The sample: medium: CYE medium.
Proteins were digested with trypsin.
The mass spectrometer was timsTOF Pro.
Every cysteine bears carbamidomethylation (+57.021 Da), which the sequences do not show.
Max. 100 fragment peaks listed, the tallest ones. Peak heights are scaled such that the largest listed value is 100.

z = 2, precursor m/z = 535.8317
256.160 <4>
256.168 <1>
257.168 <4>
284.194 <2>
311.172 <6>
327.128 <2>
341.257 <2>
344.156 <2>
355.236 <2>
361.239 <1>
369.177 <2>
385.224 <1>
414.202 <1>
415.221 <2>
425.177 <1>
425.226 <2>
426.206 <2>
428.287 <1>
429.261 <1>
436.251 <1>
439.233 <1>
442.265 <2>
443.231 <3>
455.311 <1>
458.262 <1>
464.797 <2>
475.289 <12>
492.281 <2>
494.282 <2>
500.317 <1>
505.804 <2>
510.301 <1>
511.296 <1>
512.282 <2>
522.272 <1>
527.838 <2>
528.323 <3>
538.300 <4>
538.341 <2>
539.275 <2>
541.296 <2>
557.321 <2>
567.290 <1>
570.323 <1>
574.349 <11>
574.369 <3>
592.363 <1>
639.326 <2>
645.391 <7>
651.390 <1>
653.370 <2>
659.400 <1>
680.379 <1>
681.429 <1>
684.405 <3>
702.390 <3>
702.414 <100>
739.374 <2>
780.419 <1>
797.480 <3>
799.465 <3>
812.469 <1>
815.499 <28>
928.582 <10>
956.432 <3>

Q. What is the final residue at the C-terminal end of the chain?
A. That is lysine (K).

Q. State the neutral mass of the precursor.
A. By the relation M = (m/z − 1.00728) × 2, M is 1069.649 Da.

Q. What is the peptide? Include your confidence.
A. {"AALIGAVNTIK": 0.99}

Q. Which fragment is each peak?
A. 702.41 -> y7+; 815.50 -> y8+; 475.29 -> y4+; 574.35 -> y5+; 928.58 -> y9+; 645.39 -> y6+; 797.48 -> y8-H2O+; 684.41 -> y7-H2O+; 355.24 -> int. ALIG; 557.32 -> y5-NH3+; 464.80 -> y9++; 500.32 -> y10++; 458.26 -> y4-NH3+; 256.17 -> b3+; 361.24 -> y3+

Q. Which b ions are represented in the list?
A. b3.

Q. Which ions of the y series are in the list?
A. y3, y4, y5, y6, y7, y8, y9 and y10.

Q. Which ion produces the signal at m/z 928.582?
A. The ion observed at m/z 928.582 is y9+. It represents the last 9 residues (LIGAVNTIK), charge 1+.